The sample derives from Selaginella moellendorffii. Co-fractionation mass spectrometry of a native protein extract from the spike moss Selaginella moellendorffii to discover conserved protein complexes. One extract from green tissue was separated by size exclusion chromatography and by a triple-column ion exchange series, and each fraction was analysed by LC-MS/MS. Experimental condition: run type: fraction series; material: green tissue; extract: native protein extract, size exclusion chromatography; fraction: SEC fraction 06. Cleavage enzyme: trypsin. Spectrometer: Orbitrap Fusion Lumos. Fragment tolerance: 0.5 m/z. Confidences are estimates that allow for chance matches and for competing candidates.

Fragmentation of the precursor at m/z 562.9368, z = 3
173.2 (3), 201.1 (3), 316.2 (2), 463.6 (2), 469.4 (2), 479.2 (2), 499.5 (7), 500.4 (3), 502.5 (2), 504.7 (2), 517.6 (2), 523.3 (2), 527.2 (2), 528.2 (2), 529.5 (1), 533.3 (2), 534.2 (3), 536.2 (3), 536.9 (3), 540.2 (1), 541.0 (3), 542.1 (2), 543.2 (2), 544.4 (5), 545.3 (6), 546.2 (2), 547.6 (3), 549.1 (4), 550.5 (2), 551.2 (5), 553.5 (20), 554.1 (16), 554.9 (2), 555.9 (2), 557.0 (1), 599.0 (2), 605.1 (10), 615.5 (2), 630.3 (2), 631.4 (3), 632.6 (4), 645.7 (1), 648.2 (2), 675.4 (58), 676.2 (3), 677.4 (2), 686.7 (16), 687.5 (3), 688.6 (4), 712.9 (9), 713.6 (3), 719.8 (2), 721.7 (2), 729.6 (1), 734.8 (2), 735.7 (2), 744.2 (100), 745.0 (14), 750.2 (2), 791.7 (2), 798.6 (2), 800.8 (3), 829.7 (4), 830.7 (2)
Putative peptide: SLDYGANFAHM[Oxidation]LGFK
Confidence: very high, 99%
Close rivals: none in contention
Molecular formula: C77H111N19O22S
Error: +0.8 ppm
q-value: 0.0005
Measured neutral mass: 1685.789 Da
Order not fixed by the main ion series: S1-L2, N7-K15
Interpreted peaks: 541.0 [y9^2], 605.1 [y11^2 +GA], 686.7 [y12^2 +Y], 744.2 [y13^2 +D], 201.1 [b2 +SL], 536.2 [b5 +DYG], 173.2 [a2]